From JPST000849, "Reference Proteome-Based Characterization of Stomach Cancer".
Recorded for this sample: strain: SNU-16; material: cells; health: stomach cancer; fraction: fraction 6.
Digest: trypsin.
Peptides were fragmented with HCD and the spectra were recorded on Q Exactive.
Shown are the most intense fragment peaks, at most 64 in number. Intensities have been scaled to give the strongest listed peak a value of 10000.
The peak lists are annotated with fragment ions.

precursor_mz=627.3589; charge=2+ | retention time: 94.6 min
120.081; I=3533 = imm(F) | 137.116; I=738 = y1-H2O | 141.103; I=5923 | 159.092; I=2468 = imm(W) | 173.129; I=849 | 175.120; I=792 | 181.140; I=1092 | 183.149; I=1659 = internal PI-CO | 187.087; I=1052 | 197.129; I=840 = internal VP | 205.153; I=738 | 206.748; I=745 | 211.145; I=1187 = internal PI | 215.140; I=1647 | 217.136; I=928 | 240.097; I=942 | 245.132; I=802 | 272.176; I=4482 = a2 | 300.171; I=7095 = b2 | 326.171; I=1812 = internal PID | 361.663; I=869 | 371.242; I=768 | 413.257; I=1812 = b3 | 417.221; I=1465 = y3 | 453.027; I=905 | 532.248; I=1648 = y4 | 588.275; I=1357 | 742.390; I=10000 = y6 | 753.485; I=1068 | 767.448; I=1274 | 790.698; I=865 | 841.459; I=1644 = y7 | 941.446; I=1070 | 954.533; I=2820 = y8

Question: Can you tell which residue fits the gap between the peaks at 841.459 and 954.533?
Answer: They sit 113.074 apart, and that matches leucine or isoleucine (L/I) (residue mass 113.084).

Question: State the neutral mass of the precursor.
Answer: The value is 1252.703 Da, the product of (m/z − 1.00728) and 2.

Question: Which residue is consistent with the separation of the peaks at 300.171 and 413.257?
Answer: It works out to 113.086, which fits leucine or isoleucine (L/I) (residue mass 113.084).

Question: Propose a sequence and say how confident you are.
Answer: IWLVPIDFDK[Label:13C(6)15N(2)]
Confidence: very high

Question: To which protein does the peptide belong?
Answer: BEN domain-containing protein 3 (BEND3, Q5T5X7), residues 529 to 538.

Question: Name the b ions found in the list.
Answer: b2 and b3.

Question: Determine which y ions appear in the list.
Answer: y3, y4, y6, y7 and y8.

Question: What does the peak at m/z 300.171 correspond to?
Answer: What appears at m/z 300.171 is b2, namely the first 2 residues (IW), charge 1+.